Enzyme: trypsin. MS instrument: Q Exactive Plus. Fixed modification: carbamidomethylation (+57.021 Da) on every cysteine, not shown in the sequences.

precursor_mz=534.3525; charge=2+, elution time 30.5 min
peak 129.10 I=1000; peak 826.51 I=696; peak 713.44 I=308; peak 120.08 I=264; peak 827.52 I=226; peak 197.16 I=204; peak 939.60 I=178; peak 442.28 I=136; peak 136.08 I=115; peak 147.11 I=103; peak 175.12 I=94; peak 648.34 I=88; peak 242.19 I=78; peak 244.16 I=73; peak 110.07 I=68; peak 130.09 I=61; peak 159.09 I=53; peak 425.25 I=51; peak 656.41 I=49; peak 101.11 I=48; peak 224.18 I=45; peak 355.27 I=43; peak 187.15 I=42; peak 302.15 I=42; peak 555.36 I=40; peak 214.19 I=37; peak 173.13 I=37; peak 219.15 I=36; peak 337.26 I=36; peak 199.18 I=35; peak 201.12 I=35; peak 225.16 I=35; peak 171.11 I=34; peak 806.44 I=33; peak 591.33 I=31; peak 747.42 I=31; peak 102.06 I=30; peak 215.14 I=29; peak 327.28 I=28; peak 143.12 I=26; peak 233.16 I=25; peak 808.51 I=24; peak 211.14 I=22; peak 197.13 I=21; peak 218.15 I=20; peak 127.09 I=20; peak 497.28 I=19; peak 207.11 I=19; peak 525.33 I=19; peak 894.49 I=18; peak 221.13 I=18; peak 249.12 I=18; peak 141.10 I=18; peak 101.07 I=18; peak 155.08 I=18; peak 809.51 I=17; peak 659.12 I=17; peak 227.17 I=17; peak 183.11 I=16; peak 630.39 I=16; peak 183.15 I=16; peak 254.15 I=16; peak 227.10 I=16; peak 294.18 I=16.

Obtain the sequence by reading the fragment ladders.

The neutral mass of the precursor (m/z 534.3525, 2+) is 1066.690 Da.

y series read C-terminus first; origin at water plus a proton (19.018):
y1 175.12: +156.10 = R
y(n) 442.28: +267.16 = an unread stretch
y(n) 555.36: +113.08 = L/I
y(n) 656.41: +101.05 = T
y(n) 713.44: +57.03 = G
y(n) 826.51: +113.07 = L/I
y(n) 939.60: +113.09 = L/I
Subtracting the last y ion from MH+: 128.10 = K

b ions in order from the N-terminus, measured from a proton (1.007):
b2 242.19: +241.18 = a gap that could be K + L/I
b3 355.27: +113.08 = L/I

The steps fix KLLGTL{267.16}R, where a mass stands for residues that they leave open. L = Leu or Ile.

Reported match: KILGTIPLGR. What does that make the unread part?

The gap of 267.16 is PLG, calculated 267.158.
Peptide mass: 1066.686 Da (calculated).

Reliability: very high, 99%
Marked peaks: 175.12 = y1+ | 442.28 = y4+ | 555.36 = y5+ | 656.41 = y6+ | 713.44 = y7+ | 826.51 = y8+ | 939.60 = y9+ | 242.19 = b2+ | 355.27 = b3+ | 425.25 = y4-NH3+ | 808.51 = y8-H2O+ | 224.18 = b2-H2O+ | 225.16 = b2-NH3+ | 337.26 = b3-H2O+ | 101.11 = a1+ | 214.19 = a2+ | 327.28 = a3+ | 525.33 = precursor-H2O++